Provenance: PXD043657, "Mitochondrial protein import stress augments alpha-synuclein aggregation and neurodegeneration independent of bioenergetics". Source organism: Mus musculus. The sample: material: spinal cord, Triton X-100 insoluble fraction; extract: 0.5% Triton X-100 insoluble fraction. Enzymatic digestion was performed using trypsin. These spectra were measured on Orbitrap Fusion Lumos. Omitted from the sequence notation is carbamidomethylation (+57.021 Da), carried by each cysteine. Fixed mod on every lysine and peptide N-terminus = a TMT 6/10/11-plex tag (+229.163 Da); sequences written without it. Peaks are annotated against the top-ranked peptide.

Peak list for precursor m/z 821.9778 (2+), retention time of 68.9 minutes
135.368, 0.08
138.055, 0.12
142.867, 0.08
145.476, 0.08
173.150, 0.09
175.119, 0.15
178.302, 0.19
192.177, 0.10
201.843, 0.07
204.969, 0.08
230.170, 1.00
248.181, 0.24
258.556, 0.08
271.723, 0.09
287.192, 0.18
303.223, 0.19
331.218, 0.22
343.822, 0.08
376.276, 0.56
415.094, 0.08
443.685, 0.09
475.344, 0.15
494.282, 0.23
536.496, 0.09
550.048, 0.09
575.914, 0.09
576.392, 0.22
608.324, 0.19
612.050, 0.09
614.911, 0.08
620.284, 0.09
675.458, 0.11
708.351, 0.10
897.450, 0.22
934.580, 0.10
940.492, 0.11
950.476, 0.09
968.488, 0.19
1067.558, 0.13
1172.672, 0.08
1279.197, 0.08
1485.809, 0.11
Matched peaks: 376.276: y1, 475.344: y2, 576.392: y3, 675.458: y4, 934.580: y7, 331.218: b1, 494.282: b2, 608.324: b3, 897.450: b6, 968.488: b7, 1067.558: b8, 950.476: b7-H2O, 303.223: a1, 940.492: a7, 230.170: cleaved tag
Leading candidate: TYNTTSAVTVK
Reliability: secure
Modifications: only the fixed ones; Monoisotopic mass: 1641.9343 Da; Intensity explained: 57%; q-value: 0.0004; Source protein: Large ribosomal subunit protein eL43 (Rpl37a, P61514); Residues: 70-80; Taxon: Mus musculus; Precursor neutral mass: 1641.941 Da; Residues the ladder does not order: T5-S6